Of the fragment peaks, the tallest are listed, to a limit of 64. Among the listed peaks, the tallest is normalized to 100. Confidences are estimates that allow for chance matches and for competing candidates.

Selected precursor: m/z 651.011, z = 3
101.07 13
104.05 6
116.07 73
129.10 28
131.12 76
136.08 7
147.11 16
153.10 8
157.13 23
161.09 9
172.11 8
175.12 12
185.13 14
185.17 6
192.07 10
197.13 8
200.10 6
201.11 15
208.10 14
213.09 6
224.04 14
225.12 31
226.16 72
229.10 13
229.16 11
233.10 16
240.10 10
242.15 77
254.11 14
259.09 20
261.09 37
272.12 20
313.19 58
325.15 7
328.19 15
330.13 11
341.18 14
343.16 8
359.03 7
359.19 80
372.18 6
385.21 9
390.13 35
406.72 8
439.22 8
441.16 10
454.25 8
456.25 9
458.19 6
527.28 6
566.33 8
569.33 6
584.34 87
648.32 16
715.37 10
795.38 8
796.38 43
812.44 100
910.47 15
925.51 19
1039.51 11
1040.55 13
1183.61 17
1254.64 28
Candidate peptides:
1. LQALE[Methyl]QAE[Methyl]DLPMPKPDK 85%
Intensity explained: 66% | Bond coverage: 11 of 16 | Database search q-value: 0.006 | Neutral mass: 1950.011 Da
Assignments:
101.07 13 immonium Q
104.05 6 immonium M
116.07 73 ?
129.10 28 y1-H2O
131.12 76 ?
136.08 7 ?
147.11 16 y1
153.10 8 ?
157.13 23 internal-AL-CO
161.09 9 ?
172.11 8 internal-QA-CO
175.12 12 ?
185.13 14 internal-AL
185.17 6 ?
192.07 10 ?
197.13 8 ?
200.10 6 internal-QA
201.11 15 internal-PM-CO
208.10 14 ?
213.09 6 internal-PD
224.04 14 ?
225.12 31 b2-NH3
226.16 72 internal-PK
229.10 13 internal-PM
229.16 11 ?
233.10 16 ?
240.10 10 ?
242.15 77 b2
254.11 14 internal-E[Methyl]Q-H2O
259.09 20 internal-E[Methyl]D
261.09 37 ?
272.12 20 internal-E[Methyl]Q
313.19 58 b3
325.15 7 internal-E[Methyl]QA-H2O
328.19 15 internal-ALE[Methyl]
330.13 11 internal-AE[Methyl]D
341.18 14 y3-H2O
343.16 8 internal-E[Methyl]QA
359.03 7 ?
359.19 80 y3
372.18 6 internal-E[Methyl]DL
385.21 9 internal-LE[Methyl]Q
390.13 35 ?
406.72 8 y7^2+
439.22 8 ?
441.16 10 ?
454.25 8 internal-PMPK
456.25 9 internal-QALE[Methyl]
458.19 6 ?
527.28 6 ?
566.33 8 y5-H2O
569.33 6 b5
584.34 87 y5
648.32 16 ?
715.37 10 ?
795.38 8 ?
796.38 43 ?
812.44 100 y7
910.47 15 y16-H2O^2+
925.51 19 y8
1039.51 11 ?
1040.55 13 y9
1183.61 17 y10
1254.64 28 y11

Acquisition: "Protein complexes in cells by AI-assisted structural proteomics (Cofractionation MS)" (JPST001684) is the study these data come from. Sample from Bacillus subtilis subsp. subtilis str. 168. Sample conditions: strain: 168. Digestion: trypsin. Tandem mass spectra were obtained on Q Exactive.